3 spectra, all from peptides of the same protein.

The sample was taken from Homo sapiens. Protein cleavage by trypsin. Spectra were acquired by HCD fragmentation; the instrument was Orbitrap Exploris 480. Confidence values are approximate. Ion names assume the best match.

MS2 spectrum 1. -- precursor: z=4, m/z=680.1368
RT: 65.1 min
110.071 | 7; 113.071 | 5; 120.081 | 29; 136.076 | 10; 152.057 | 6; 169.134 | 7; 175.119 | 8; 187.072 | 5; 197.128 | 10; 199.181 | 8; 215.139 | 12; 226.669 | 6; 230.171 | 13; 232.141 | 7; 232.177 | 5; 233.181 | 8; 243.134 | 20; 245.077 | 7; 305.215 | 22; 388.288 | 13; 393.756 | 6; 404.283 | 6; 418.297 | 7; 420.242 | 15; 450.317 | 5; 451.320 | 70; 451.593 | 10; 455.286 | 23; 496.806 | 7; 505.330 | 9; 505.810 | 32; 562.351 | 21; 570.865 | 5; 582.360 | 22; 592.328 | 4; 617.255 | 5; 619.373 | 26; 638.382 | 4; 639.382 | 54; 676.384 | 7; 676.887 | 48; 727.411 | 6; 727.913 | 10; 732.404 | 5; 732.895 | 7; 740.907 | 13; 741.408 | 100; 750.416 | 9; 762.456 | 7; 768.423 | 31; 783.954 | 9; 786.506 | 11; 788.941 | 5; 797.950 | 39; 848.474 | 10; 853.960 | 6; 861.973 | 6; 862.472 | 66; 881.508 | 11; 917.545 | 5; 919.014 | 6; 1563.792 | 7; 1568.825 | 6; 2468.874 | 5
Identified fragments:
| m/z | ion |
|---|---|
| 451.320 | y1+ +K[+304.2071] |
| 582.360 | y2+ +M |
| 639.382 | y3+ +G |
| 768.423 | y4+ +E |
| 881.508 | y5+ +I |
| 420.242 | b1+ +[+304.2071]-D |
| 455.286 | b3++ +GK[+304.2071] |
| 505.810 | b4++ +T |
| 562.351 | b5++ +L |
| 619.373 | b6++ +N |
| 676.887 | b7++ +D |
| 741.408 | b8++ +E |
| 797.950 | b9++ +L |
| 862.472 | b10++ +E |
| 919.014 | b11++ +I |
| 750.416 | y4-H2O+ |
| 496.806 | b4-H2O++ |
| 732.404 | b8-H2O++ |
| 732.895 | b8-NH3++ |
| 788.941 | b9-H2O++ |
| 853.960 | b10-NH3++ |
| 187.072 | int(EG) |
| 197.128 | int(TL-H2O) |
| 215.139 | int(TL) |
| 243.134 | int(EL) |
| 245.077 | int(DE) |
| 305.215 | cleaved tag |
Candidate sequences:
#1 [+304.2071]-DGK[+304.2071]TLNDELEIIEGMK[+304.2071] 99%

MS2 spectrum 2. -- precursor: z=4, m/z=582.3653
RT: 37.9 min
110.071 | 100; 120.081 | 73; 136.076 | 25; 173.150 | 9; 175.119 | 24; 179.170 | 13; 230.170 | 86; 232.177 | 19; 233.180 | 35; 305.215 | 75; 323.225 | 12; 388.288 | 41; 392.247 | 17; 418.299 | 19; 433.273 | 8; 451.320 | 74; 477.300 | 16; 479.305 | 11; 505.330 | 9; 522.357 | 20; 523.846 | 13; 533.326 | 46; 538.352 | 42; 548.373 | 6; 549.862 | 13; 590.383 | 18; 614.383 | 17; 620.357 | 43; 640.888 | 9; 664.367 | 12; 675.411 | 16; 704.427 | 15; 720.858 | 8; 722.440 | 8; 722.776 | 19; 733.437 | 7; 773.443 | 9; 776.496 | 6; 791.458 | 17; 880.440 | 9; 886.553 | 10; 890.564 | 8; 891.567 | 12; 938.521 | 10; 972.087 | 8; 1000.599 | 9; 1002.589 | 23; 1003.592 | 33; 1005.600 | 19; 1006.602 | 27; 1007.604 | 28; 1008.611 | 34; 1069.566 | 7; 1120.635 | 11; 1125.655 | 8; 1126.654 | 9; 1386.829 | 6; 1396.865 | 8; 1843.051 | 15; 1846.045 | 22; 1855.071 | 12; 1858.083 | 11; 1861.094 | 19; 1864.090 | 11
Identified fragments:
| m/z | ion |
|---|---|
| 451.320 | y1+ +K[+304.2071] |
| 614.383 | y2+ +Y |
| 523.846 | y3++ +K[+304.2071] |
| 392.247 | b1+ +[+304.2071]-S |
| 505.330 | b2+ +I |
| 620.357 | b3+ +D |
| 733.437 | b4+ +L |
| 640.888 | b6++ +K[+304.2071]D |
| 136.076 | imm. Y |
| 305.215 | cleaved tag |
Candidate sequences:
#1 [+304.2071]-SIDLK[+304.2071]DK[+304.2071]YK[+304.2071] 99%

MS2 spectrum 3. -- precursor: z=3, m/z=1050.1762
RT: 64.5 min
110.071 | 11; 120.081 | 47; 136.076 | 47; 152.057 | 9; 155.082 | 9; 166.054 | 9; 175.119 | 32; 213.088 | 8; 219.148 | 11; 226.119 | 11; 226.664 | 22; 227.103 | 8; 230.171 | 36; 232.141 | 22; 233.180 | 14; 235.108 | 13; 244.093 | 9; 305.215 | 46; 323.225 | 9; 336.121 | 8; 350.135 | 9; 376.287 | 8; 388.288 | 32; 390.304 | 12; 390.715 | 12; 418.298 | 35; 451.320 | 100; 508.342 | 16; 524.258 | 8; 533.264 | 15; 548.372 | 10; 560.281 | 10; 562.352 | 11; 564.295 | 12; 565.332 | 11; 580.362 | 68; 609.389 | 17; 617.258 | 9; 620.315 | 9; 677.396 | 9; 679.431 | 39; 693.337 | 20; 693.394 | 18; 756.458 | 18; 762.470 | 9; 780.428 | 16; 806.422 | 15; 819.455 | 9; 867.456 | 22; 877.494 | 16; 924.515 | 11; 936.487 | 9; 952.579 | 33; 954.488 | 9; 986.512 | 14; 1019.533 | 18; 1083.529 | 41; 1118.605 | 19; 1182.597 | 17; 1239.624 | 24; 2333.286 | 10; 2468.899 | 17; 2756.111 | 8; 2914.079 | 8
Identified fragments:
| m/z | ion |
|---|---|
| 451.320 | y1+ +K[+304.2071] |
| 580.362 | y2+ +E |
| 679.431 | y3+ +V |
| 924.515 | y5+ +NM |
| 418.298 | b1+ +[+304.2071]-I |
| 565.332 | b2+ +M[+15.9949] |
| 693.394 | b3+ +Q |
| 780.428 | b4+ +S |
| 867.456 | b5+ +S |
| 954.488 | b6+ +S |
| 1083.529 | b7+ +E |
| 1182.597 | b8+ +V |
| 1239.624 | b9+ +G |
| 562.352 | y2-H2O+ |
| 1019.533 | b7-CH4SO+ |
| 1118.605 | b8-CH4SO+ |
| 390.304 | a1+ |
| 244.093 | int(AGD) |
| 336.121 | int(GYD) |
| 350.135 | int(YDA) |
| 120.081 | imm. F |
| 136.076 | imm. Y |
| 305.215 | cleaved tag |
Candidate sequences:
#1 [+304.2071]-IM[+15.9949]QSSSEVGYDAM[+15.9949]AGDFVNMVEK[+304.2071] 98%

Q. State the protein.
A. 60 kDa heat shock protein, mitochondrial (HSPD1, P10809).

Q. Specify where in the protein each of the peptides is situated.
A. SIDLKDKYK (83-91), DGKTLNDELEIIEGMK (203-218), IMQSSSEVGYDAMAGDFVNMVEK (494-516).

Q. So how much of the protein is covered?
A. 48 out of 573 residues (8%).